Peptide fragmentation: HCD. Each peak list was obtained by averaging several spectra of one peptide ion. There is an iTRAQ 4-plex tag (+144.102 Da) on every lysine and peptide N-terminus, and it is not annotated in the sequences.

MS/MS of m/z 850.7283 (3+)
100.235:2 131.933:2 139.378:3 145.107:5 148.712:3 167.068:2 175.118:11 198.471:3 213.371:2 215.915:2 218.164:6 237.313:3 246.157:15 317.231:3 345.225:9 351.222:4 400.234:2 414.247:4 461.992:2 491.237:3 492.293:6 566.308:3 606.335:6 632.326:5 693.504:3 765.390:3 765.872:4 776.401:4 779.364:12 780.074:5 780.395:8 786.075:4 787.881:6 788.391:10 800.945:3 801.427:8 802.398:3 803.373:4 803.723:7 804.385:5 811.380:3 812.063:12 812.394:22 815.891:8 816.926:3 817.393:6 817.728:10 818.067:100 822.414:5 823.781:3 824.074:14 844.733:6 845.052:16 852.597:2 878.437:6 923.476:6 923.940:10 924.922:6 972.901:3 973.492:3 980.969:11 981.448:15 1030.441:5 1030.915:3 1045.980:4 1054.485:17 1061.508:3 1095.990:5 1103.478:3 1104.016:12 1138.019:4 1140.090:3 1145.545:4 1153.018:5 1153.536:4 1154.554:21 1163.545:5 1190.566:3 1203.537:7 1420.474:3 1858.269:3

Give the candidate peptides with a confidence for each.
TVFNSETPSRQNS[+79.9663]VSSNTSQR - 0.95

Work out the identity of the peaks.
175.118 y1 +R | 779.364 y7 | 878.437 y8 +V | 1103.478 y19^2 | 1153.018 y20^2 +V | 246.157 b1 +T | 345.225 b2 +V | 492.293 b3 +F | 606.335 b4 +N | 822.414 b6 +SE | 632.326 b10^2 | 1061.508 y10-98 | 815.891 y15-98^2 | 923.940 y17-98^2 | 980.969 y18-98^2 | 1054.485 y19-98^2 | 1104.016 y20-98^2 | 787.881 b13-98^2 | 218.164 a1 | 317.231 a2 | 818.067 precursor-98^3 | 844.733 precursor-18^3 | 845.052 precursor-17^3 | 145.107 cleaved tag | 788.391 b13-98^2+i | 1153.536 y20^2+i

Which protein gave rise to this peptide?
Target of Myb1 membrane trafficking protein (Tom1, O88746), residues 168 to 188.

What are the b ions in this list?
b1, b2, b3, b4, b6 and b10.